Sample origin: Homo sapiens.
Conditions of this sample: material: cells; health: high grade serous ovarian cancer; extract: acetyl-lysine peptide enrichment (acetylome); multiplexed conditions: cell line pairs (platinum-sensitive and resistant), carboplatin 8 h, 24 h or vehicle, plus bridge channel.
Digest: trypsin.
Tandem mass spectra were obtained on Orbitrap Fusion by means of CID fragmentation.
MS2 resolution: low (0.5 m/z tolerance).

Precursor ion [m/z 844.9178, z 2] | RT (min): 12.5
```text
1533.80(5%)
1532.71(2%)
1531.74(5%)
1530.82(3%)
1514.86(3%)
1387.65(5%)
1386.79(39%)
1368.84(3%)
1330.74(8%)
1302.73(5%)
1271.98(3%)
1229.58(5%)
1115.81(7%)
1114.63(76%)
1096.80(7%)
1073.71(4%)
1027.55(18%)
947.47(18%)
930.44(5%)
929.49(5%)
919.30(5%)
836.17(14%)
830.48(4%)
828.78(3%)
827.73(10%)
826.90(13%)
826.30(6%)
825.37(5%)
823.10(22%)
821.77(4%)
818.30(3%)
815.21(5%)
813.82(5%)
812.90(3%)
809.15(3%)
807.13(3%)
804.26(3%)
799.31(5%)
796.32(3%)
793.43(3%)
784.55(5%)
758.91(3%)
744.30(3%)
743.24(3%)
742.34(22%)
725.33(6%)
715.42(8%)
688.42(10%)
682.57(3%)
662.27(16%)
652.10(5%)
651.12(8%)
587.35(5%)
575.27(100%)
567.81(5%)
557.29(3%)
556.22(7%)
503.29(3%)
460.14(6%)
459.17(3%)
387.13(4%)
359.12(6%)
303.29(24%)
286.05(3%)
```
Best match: (+229.16)-ETDSPSTPGK(+42.01)DQR (confidence 0.99)
PTMs: a TMT 6/10/11-plex tag on the N-terminus and acetylation on K10
Monoisotopic mass: 1687.8216 Da
Explained intensity: 63%
Backbone bonds with an ion: 7 of 12
Observed mass: 1687.821 Da
Residues whose order the peaks leave open: P5-T7, P8-D11
Peaks accounted for:
b3 575.27
y10 1114.63
b11 1386.79
y2 303.29
y6 742.34
b7 947.47
y9 1027.55
b4 662.27
precursor-H2O^2 836.17
y12 1330.74
y10 M+1 1115.81
b2 460.14
y6-NH3 725.33
b1 359.12
y7-H2O 825.37
b7-H2O 929.49
b11 M+1 1387.65
y11 1229.58
y6 M+1 743.24
b12 1514.86